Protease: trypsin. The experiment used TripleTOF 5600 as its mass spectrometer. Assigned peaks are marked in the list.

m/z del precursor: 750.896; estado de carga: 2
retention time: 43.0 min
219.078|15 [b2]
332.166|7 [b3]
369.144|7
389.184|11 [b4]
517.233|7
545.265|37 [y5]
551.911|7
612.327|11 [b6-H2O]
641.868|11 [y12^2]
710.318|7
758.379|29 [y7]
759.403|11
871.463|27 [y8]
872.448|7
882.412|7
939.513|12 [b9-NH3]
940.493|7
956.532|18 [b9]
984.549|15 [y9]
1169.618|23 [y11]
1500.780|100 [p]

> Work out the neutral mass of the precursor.
With 1.00728 as the proton mass, (m/z − 1.00728) × 2 = 1499.777 Da.

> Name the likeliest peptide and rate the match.
SMIGQLLNVGPSER
Confidence: confident, 99%

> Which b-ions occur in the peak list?
b2, b3, b4 and b9.